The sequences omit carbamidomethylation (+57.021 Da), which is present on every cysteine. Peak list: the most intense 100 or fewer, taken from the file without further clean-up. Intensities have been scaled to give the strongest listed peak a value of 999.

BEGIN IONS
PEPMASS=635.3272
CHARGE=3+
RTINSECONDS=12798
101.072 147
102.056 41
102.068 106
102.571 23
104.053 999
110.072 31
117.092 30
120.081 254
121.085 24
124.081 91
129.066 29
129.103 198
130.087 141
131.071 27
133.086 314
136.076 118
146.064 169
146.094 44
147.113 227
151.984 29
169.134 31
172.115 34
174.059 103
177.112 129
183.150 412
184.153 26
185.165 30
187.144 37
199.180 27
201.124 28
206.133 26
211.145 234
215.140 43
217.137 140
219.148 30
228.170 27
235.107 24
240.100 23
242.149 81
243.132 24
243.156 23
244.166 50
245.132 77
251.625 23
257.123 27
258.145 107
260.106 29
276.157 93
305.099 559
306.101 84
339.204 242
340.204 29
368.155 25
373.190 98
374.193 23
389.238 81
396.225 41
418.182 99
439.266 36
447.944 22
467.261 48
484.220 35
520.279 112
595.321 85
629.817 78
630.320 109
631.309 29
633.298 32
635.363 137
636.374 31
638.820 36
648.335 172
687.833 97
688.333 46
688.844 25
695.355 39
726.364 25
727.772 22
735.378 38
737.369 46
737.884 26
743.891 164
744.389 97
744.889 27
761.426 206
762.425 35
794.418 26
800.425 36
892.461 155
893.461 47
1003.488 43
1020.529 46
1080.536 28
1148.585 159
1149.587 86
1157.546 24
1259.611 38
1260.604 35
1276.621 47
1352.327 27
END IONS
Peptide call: (ac)-MMLPLQGAQMLQMLEK, 0.99
Modifications: acetylation on the N-terminus
Calculated mass: 1902.9440 Da
Precursor error: +8.3 ppm
Share of listed intensity explained: 74%
Bond coverage: 14 of 15
Source protein: Glycine N-acyltransferase (GLYAT, Q6IB77)
Position in protein: 1-16
Protein's organism: Homo sapiens
Observed mass: 1902.960 Da
Order not shown by the fragments: G7-A8
Peak annotations: {"147.113": "y1", "276.157": "y2", "389.238": "y3", "520.279": "y4", "648.335": "y5", "761.426": "y6", "892.461": "y7", "1020.529": "y8", "1148.585": "y10", "1276.621": "y11", "638.820": "y11++", "695.355": "y12++", "743.891": "y13++", "800.425": "y14++", "174.059": "b1", "305.099": "b2", "418.182": "b3", "129.103": "y1-H2O", "130.087": "y1-NH3", "258.145": "y2-H2O", "630.320": "y5-H2O", "631.309": "y5-NH3", "1003.488": "y8-NH3", "1259.611": "y11-NH3", "629.817": "y11-H2O++", "735.378": "y13-NH3++", "146.064": "a1", "129.066": "int. GA", "183.150": "int. LP-CO", "211.145": "int. LP", "215.140": "int. LE-CO", "217.137": "int. ML-CO", "242.149": "int. LQ", "243.132": "int. LE", "245.132": "int. ML", "257.123": "int. QGA", "260.106": "int. QM", "339.204": "int. PLQ", "373.190": "int. QML", "396.225": "int. PLQG", "467.261": "int. PLQGA", "595.321": "int. PLQGAQ", "101.072": "Imm-Q", "102.056": "Imm-E", "104.053": "Imm-M", "184.153": "int. LP-CO 13C", "306.101": "b2 13C", "340.204": "int. PLQ 13C", "374.193": "int. QML 13C", "744.389": "y13++ 13C", "744.889": "y13++ 13C2", "762.425": "y6 13C", "893.461": "y7 13C", "1149.587": "y10 13C", "1260.604": "y11-NH3 13C"}

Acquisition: The sample under study is from Homo sapiens. Proteins analysed by LC-MS/MS on a Q Exactive. Sample details: method: Q Exactive, LC-MS/MS. Peptides were generated by digestion with trypsin. The experiment used HCD for fragmentation.